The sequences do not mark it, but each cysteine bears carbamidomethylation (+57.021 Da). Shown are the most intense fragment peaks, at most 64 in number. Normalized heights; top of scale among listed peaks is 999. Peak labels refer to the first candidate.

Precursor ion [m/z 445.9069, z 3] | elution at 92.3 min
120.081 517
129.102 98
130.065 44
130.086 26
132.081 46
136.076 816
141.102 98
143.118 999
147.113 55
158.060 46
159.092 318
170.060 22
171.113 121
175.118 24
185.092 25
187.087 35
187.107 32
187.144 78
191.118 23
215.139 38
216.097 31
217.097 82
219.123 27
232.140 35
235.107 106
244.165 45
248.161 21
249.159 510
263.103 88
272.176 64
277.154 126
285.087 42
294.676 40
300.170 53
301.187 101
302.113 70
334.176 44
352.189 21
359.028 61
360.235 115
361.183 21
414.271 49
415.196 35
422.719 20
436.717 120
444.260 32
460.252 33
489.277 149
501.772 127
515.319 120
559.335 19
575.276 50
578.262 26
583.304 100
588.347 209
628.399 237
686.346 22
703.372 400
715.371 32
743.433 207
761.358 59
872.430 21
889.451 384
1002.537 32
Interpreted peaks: 147.113 -> y1, 360.235 -> y3, 489.277 -> y4, 588.347 -> y5, 294.676 -> y5²⁺, 703.372 -> y6, 352.189 -> y6²⁺, 889.451 -> y7, 1002.537 -> y8, 501.772 -> y8²⁺, 583.304 -> y9²⁺, 171.113 -> b2, 334.176 -> b3, 129.102 -> y1-H2O, 130.086 -> y1-NH3, 686.346 -> y6-NH3, 872.430 -> y7-NH3, 436.717 -> y7-NH3²⁺, 143.118 -> a2, 249.159 -> int(IY-CO), 272.176 -> int(LW-CO), 277.154 -> int(IY), 300.170 -> int(LW), 302.113 -> int(WD), 415.196 -> int(LWD), 578.262 -> int(YLWD), 136.076 -> Imm-Y, 159.092 -> Imm-W
What it could be:
1) GIYLWDVEGRK - 99%
Modified residues: none | Chemical formula: C62H94N16O17 | Calculated monoisotopic mass: 1334.6983 Da | Error: +0.4 ppm | Backbone bonds with an ion: 8 of 10 | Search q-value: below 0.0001 | Protein match: Ornithine aminotransferase, mitochondrial (OAT, P04181) | Species: Homo sapiens
Probable co-eluting peptide: FDITIGPK/2 at m/z 445.75, with 244.165 -> y2, 263.103 -> b2, 301.187 -> y3, 414.271 -> y4, 515.319 -> y5, 628.399 -> y6, 743.433 -> y7

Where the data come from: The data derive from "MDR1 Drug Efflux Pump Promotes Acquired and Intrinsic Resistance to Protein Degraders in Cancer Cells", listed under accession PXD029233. The specimen is from Homo sapiens. Sample conditions: strain: SUM159; material: cancer cells; resistance: MZ1-resistant; extract: total proteome. The digestion used trypsin. Frag. method: HCD.